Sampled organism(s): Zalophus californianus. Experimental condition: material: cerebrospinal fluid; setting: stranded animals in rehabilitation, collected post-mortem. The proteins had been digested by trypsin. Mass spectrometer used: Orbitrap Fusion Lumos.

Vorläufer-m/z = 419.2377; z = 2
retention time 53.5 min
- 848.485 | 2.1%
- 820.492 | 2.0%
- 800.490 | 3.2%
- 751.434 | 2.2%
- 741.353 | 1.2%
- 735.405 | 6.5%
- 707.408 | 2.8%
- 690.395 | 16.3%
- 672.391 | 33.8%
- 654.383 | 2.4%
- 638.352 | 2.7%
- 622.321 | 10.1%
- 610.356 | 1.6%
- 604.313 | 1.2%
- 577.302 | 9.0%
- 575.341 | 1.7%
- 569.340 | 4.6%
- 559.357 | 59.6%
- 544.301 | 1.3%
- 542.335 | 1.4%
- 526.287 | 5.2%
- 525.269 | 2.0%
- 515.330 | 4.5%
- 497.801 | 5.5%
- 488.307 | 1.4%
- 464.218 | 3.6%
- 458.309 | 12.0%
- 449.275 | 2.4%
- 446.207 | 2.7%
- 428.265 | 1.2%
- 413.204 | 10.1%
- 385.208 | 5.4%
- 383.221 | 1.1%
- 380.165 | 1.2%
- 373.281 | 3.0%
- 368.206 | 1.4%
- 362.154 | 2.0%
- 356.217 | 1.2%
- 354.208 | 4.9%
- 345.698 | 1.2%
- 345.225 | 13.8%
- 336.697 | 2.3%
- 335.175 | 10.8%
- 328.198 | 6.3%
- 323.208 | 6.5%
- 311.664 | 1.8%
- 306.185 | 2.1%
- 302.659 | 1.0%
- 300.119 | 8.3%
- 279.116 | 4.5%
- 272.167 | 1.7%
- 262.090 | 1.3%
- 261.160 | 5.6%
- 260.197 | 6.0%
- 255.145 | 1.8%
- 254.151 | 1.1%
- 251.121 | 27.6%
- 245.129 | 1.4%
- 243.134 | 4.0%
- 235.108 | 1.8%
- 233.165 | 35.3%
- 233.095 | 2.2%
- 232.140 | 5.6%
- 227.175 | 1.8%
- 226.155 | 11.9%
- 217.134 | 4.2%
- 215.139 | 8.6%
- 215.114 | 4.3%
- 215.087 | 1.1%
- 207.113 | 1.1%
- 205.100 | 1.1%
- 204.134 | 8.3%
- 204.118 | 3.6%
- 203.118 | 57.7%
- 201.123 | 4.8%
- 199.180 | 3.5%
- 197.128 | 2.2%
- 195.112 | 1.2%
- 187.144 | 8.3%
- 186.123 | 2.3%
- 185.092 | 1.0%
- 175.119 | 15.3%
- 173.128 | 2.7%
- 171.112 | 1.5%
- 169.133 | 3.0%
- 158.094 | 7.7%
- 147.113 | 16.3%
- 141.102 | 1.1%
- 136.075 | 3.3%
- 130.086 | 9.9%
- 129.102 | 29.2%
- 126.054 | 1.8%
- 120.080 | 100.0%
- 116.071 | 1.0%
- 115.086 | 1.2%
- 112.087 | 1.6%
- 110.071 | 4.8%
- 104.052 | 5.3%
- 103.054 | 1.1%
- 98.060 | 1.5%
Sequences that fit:
* FMTILGR (prob. 99%)
Calculated mass: 836.4578 Da | Mass error: +3.6 ppm | Bonds covered: 6 of 6 | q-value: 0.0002 | Organism: Zalophus californianus
Fragment matches: [(120.080, "imm. F"), (559.357, "y5"), (672.391, "y6-H2O"), (251.121, "a2"), (690.395, "y6"), (175.119, "y1"), (345.225, "y3"), (458.309, "y4"), (215.139, "internal TI"), (187.144, "internal TI-CO"), (158.094, "y1-NH3"), (328.198, "y3-NH3"), (232.140, "y2"), (104.052, "imm. M"), (279.116, "b2"), (215.114, "y2-NH3"), (199.180, "internal IL-CO"), (336.697, "y6-H2O^2+"), (233.095, "internal MT"), (197.128, "internal TI-H2O"), (362.154, "b3-H2O"), (227.175, "internal IL"), (112.087, "imm. R-NH3"), (171.112, "internal LG"), (542.335, "y5-NH3"), (380.165, "b3"), (345.698, "y6^2+"), (205.100, "internal MT-CO"), (215.087, "internal MT-H2O")]